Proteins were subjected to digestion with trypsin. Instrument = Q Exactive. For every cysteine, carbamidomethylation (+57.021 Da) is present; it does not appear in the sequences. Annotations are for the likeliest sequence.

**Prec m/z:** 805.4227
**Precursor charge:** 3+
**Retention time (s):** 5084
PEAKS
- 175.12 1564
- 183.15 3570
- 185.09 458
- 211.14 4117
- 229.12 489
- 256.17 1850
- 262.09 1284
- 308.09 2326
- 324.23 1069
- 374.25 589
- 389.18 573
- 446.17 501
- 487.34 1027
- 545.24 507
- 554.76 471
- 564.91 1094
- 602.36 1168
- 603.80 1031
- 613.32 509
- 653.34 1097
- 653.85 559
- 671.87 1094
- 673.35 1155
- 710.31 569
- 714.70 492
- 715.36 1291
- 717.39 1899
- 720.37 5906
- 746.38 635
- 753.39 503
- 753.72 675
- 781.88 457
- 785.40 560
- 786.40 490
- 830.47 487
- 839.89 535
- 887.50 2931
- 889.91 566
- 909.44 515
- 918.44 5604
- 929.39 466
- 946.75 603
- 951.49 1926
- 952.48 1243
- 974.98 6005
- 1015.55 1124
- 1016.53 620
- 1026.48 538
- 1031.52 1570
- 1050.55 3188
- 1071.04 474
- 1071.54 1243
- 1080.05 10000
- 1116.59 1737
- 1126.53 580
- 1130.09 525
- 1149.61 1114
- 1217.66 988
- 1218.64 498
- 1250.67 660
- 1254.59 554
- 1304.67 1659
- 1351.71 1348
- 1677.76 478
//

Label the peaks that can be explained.
mz,ion
175.12,y1
183.15,int PL-CO
211.14,int PL
229.12,int LD
256.17,b3
324.23,int PLL
374.25,y3
487.34,y4
602.36,y5
717.39,y6
720.37,y20+++
753.39,y21+++
781.88,y14++
830.47,y7
887.50,y8
889.91,y16++
909.44,y17-H2O++
918.44,y17++
974.98,y18++
1015.55,y9
1031.52,y19++
1071.04,y20-H2O++
1071.54,y20-NH3++
1080.05,y20++
1116.59,y10
1217.66,y11
1304.67,y12
1677.76,y15

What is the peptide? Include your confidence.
{"GVVPLLGTDEESTTQGLDDLAKR": "firm, 99%"}